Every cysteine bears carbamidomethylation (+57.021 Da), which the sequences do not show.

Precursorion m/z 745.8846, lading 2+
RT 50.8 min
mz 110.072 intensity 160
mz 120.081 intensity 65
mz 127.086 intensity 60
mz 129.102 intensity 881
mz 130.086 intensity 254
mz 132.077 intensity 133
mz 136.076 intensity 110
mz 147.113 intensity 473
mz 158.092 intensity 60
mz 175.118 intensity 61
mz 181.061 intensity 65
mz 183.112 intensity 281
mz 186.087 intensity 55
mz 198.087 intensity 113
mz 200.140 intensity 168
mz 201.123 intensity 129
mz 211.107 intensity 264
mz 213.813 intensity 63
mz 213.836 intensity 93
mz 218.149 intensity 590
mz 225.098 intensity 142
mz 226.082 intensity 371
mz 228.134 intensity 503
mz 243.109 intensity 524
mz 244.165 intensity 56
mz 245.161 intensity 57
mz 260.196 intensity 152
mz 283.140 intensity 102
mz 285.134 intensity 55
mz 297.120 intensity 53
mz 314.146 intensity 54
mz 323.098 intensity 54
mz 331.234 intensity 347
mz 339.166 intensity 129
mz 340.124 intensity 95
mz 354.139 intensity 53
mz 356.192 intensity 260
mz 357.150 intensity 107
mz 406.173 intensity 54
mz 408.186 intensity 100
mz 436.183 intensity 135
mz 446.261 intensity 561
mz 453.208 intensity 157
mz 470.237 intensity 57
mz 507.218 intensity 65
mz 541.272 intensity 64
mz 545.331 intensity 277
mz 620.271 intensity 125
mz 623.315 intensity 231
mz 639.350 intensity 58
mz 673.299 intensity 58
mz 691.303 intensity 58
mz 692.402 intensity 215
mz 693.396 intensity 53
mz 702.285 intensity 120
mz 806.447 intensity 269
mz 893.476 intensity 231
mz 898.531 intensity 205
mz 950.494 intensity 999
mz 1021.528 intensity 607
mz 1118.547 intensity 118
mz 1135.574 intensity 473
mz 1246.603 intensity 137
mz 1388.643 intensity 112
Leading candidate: LNQNAGSNFVDIAK (near certain)
Modifications: none | Monoisotopic mass: 1489.7525 Da | Intensity explained: 73% | Bond coverage: 12 of 13 | Source protein: Phosphate carrier protein, mitochondrial (DPMN_000466, A0A9D4MIA6)
Explained peaks:
- 147.113: y(1)
- 218.149: y(2)
- 331.234: y(3)
- 446.261: y(4)
- 545.331: y(5)
- 692.402: y(6)
- 806.447: y(7)
- 893.476: y(8)
- 950.494: y(9)
- 1021.528: y(10)
- 1135.574: y(11)
- 228.134: b(2)
- 356.192: b(3)
- 470.237: b(4)
- 541.272: b(5)
- 129.102: y(1)-H2O
- 130.086: y(1)-NH3
- 201.123: y(2)-NH3
- 1118.547: y(11)-NH3
- 1246.603: y(12)-NH3
- 623.315: y(12)-H2O^2
- 211.107: b(2)-NH3
- 339.166: b(3)-NH3
- 453.208: b(4)-NH3
- 200.140: a(2)
- 158.092: int NA-CO
- 186.087: int NA
- 243.109: int NQ
- 314.146: int QNA
- 357.150: int NQN
- 406.173: int GSNF
- 120.081: imm F

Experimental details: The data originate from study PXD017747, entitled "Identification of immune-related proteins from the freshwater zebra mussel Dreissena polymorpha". The material is from Dreissena polymorpha. Proteins were proteolysed with trypsin. These spectra were measured on Q Exactive HF.